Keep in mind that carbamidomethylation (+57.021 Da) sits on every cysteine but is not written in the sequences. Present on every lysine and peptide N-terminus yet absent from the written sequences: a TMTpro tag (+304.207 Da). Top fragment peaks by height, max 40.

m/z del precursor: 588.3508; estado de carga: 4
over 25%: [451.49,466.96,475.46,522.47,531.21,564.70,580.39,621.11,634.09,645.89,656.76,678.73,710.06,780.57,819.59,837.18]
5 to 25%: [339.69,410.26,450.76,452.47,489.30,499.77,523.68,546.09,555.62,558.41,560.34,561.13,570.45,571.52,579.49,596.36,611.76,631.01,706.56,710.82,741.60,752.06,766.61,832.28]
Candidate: TGEGGLLQVTLEGINLK
Assignment confidence: high, 99%
Error: -1.0 ppm; Backbone bonds with an ion: 10 of 16; Organism: Mus musculus; Observed mass: 2349.374 Da; Stretches of unproven order: T1-G5, V9-T10, L11-E12
Peaks accounted for: 451.49 [y1], 452.47 [y1 M+1], 531.21 [b8^2], 546.09 [y7^2], 564.70 [y2], 631.01 [b10^2], 678.73 [y3 or b11-H2O^2], 706.56 [b5], 710.06 [y10^2], 752.06 [b12^2], 766.61 [y11^2], 780.57 [b13^2], 819.59 [b6], 837.18 [b14^2]

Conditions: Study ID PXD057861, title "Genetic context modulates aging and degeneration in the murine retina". Taxon: Mus musculus. The peptides come from proteins digested with trypsin. Instrument and fragmentation method: Orbitrap Eclipse, CID. Fragments were measured at unit resolution, so match them within 0.5 m/z.